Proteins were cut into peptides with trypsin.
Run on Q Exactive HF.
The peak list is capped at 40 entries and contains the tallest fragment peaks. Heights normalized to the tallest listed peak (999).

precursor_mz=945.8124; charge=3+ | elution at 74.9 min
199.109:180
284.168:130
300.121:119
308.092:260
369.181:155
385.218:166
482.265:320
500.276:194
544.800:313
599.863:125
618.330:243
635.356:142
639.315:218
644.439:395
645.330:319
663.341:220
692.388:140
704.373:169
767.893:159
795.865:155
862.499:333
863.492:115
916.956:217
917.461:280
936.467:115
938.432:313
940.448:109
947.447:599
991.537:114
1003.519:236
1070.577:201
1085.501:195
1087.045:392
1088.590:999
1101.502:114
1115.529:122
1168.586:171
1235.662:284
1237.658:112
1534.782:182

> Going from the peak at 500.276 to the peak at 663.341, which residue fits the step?
Here the gap is 163.065, a match for tyrosine (Y) with its residue mass of 163.063.

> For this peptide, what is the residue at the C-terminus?
K, that is, lysine.

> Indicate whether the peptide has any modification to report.
None to report.

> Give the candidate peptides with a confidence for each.
TPTSLYPKDPNSPSDFPEGLGHITHK (99%)

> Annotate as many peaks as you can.
y3 +THK	385.218
y6 +GHI	692.388
y8 +GL	862.499
y9 +E	991.537
y10 +P	1088.590
y10++	544.800
y11 +F	1235.662
y11++	618.330
y14 +PSD	1534.782
y14++	767.893
y17++ +PNS	916.956
y20++ +PKD	1087.045
y21++ +Y	1168.586
b2 +TP	199.109
b5 +TSL	500.276
b6 +Y	663.341
b9 +PKD	1003.519
y10-H2O	1070.577
b4-H2O	369.181
b5-H2O	482.265
b6-H2O	645.330
int. PSD	300.121
int. PKDPNS	639.315
y17++ iso1	917.461

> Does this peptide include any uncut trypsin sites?
Total missed: 1 (after K8).

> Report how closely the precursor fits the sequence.
The deviation from the calculated m/z of 945.8031 is +9.8 ppm.